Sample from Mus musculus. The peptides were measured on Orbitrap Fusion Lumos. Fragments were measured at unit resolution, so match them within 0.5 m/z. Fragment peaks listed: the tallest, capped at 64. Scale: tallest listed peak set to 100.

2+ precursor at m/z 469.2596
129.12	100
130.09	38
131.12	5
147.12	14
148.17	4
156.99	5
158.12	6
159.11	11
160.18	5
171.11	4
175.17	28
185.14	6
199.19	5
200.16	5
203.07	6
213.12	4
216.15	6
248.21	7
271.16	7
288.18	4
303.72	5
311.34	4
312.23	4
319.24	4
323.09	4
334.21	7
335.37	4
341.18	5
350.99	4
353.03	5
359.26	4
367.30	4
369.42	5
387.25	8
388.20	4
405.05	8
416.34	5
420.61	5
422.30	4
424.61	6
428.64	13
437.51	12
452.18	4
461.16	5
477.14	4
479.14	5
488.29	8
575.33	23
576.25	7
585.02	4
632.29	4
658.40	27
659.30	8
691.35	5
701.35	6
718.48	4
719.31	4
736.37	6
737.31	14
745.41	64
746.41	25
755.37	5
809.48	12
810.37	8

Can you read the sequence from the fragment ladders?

Precursor neutral mass is 936.505 Da (m/z 469.2596, charge state 2+).

y series, read from the C-terminus, beginning at water plus a proton (19.018):
y1 175.17: +156.15 = R
y2 288.18: +113.01 = L/I
y3 387.25: +99.07 = V
y4 488.29: +101.04 = T
y5 575.33: +87.04 = S
y? 809.48: +234.15 = a gap of unknown composition
Delta mass, final y ion to intact peptide (MH+): 128.03 = K/Q

That gives (K/Q)<gap 234.15>STVLR; these steps do not settle the rest. Each L may be isoleucine.

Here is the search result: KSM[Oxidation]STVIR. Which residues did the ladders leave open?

SM[Oxidation] weighs 234.067, for the gap of 234.15.
Its calculated mass is 936.506 Da, and the precursor gives 936.505.

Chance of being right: 99%
Fragment assignments: y1-NH3+ = 158.12; y1+ = 175.17; b2-NH3+ = 199.19; b2+ = 216.15; y2-NH3+ = 271.16; y2+ = 288.18; y3+ = 387.25; y4+ = 488.29; y5+ = 575.33; y5+ M+1 = 576.25; b6-H2O+ = 632.29; b7-H2O+ = 745.41; y7+ = 809.48